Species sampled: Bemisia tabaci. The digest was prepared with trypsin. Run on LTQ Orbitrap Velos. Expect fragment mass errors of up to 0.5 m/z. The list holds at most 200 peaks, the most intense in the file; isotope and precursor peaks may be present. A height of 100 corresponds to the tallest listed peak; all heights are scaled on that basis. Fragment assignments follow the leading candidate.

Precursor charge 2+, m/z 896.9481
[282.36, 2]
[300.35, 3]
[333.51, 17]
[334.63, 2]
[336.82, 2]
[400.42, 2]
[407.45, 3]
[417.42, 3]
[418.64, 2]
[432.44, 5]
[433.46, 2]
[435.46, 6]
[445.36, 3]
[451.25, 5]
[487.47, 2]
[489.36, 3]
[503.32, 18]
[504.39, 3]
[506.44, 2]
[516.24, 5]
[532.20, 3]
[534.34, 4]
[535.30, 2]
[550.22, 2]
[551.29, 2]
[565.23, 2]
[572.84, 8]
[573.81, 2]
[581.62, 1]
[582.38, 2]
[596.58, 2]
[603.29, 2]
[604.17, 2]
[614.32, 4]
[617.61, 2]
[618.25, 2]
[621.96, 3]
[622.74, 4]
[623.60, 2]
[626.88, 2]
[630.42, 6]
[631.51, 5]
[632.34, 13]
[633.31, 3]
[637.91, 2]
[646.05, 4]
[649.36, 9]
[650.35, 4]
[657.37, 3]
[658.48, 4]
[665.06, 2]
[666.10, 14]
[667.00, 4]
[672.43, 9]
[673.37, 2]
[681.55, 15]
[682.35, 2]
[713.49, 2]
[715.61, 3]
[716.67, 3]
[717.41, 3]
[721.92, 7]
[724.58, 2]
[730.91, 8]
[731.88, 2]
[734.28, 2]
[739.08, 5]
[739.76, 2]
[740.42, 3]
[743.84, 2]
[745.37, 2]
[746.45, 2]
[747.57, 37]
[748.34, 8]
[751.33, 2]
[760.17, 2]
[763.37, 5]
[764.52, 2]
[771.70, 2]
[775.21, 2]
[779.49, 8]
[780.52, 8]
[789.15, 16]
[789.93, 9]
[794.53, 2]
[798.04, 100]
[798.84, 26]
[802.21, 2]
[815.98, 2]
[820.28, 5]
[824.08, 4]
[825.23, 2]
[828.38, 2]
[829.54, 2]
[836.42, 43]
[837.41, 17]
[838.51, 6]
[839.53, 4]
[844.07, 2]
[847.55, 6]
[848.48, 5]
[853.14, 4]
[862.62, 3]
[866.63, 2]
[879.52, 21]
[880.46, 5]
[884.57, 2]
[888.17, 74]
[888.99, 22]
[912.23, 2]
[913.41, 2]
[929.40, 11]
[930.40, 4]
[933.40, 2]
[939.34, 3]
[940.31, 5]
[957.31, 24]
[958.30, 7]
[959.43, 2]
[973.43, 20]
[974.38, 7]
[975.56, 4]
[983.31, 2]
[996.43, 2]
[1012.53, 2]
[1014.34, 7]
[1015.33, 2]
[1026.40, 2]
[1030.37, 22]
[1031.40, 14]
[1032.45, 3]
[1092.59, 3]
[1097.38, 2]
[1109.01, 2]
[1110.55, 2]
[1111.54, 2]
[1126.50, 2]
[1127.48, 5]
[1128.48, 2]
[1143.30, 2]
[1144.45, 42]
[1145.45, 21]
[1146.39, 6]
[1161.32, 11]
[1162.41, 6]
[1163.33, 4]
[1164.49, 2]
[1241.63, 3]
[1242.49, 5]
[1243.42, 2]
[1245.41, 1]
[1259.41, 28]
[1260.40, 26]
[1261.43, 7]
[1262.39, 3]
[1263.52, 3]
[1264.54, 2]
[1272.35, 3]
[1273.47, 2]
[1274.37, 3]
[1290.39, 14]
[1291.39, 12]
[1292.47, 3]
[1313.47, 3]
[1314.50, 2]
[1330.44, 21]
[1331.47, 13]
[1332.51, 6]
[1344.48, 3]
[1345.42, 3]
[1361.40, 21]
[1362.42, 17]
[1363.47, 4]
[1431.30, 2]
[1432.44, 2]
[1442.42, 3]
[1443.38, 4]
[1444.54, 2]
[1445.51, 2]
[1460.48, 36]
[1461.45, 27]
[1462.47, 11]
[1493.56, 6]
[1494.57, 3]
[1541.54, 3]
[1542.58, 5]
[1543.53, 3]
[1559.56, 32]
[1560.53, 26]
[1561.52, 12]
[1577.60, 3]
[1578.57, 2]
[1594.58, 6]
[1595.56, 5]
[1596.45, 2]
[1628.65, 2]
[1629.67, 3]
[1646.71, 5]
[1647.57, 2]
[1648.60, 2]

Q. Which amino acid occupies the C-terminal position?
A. Lysine, i.e. K.

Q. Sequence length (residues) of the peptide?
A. Length: 17 residues.

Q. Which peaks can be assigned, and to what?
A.
503.32 → y5+
632.34 → y6+ +E
836.42 → y8+ +GF
973.43 → y9+ +H
1030.37 → y10+ +G
1144.45 → y11+ +N
572.84 → y11++
1259.41 → y12+ +D
1330.44 → y13+ +A
666.10 → y13++
1493.56 → y14+ +Y
747.57 → y14++
1594.58 → y15+ +T
798.04 → y15++
649.36 → b6+
763.37 → b7+ +N
820.28 → b8+ +G
957.31 → b9+ +H
1014.34 → b10+ +G
1161.32 → b11+ +F
1290.39 → b12+ +E
1361.40 → b13+ +A
1460.48 → b14+ +V
1559.56 → b15+ +V
1646.71 → b16+ +S
1313.47 → y13-NH3+
1577.60 → y15-NH3+
516.24 → b5-H2O+
939.34 → b9-H2O+
940.31 → b9-NH3+
1143.30 → b11-H2O+
1272.35 → b12-H2O+
1344.48 → b13-NH3+
1541.54 → b15-H2O+
1542.58 → b15-NH3+
1628.65 → b16-H2O+
1629.67 → b16-NH3+
929.40 → a9+
888.17 → p-H2O++
504.39 → y5+ 13C
633.31 → y6+ 13C
650.35 → b6+ 13C
764.52 → b7+ 13C
837.41 → y8+ 13C
958.30 → b9+ 13C
974.38 → y9+ 13C
1015.33 → b10+ 13C
1031.40 → y10+ 13C
1145.45 → y11+ 13C
1162.41 → b11+ 13C
1260.40 → y12+ 13C
1291.39 → b12+ 13C
1314.50 → y13-NH3+ 13C
1331.47 → y13+ 13C
1345.42 → b13-NH3+ 13C
1362.42 → b13+ 13C
1461.45 → b14+ 13C
1494.57 → y14+ 13C
1543.53 → b15-NH3+ 13C
1560.53 → b15+ 13C
1578.57 → y15-NH3+ 13C
1595.56 → y15+ 13C
1647.57 → b16+ 13C

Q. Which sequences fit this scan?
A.
- VVTYADNGHGFEAVVSK: near certain, 99%